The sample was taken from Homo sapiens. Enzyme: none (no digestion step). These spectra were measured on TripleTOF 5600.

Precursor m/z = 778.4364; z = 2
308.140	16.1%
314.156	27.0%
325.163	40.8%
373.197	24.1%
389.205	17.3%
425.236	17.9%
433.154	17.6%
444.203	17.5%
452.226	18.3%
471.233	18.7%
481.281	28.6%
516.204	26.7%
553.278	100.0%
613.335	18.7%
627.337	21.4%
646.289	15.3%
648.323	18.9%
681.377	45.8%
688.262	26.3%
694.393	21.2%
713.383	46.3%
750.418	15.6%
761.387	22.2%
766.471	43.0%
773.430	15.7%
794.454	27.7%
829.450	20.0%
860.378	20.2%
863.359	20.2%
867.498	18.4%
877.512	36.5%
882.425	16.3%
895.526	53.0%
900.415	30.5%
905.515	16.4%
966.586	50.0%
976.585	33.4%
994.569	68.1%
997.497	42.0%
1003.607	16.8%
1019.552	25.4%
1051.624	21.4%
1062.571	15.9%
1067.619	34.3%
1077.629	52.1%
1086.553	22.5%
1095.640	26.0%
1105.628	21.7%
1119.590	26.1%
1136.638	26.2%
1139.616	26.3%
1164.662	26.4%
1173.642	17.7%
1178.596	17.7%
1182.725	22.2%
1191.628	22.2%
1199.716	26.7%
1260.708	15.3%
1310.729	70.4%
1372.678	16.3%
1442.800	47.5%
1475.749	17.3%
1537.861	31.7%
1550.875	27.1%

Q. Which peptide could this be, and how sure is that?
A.
1. [-17.0265]-QGRLDKLTVTSQNL (confident)

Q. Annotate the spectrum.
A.
1003.607 → y9
694.393 → y12^2
325.163 → b3
553.278 → b5
681.377 → b6
794.454 → b7
895.526 → b8
994.569 → b9
1095.640 → b10
1310.729 → b12
444.203 → y4-NH3
308.140 → b3-NH3
389.205 → b7-NH3^2
877.512 → b8-H2O
976.585 → b9-H2O
1077.629 → b10-H2O
1164.662 → b11-H2O
766.471 → a7
966.586 → a9
1067.619 → a10